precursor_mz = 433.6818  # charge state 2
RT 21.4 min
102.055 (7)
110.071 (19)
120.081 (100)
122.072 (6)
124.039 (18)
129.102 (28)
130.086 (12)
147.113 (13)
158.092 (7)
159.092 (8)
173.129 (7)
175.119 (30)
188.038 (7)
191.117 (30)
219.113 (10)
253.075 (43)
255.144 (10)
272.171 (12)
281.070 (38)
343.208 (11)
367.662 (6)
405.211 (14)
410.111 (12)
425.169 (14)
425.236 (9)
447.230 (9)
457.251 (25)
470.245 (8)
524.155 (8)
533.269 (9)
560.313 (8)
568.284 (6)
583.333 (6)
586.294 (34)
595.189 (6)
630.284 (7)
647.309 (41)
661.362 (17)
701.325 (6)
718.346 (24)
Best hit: C[Pyro-carbamidomethyl]HENAPR
Certainty: moderate
Ion assignments: 102.055 imm. E, 110.071 imm. H, 158.092 y1-NH3, 175.119 y1, 253.075 a2, 255.144 y2-NH3, 272.171 y2, 281.070 b2, 343.208 y3, 410.111 b3, 425.169 precursor-NH3++, 457.251 y4, 524.155 b4, 568.284 y5-H2O, 586.294 y5, 595.189 b5

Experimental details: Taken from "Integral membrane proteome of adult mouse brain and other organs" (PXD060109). This sample is of Mus musculus origin. Recorded for this sample: genotype: wild type; material: spleen; extract: integral membrane fraction (carbonate-extracted); time: adult. Protease for the digest: trypsin.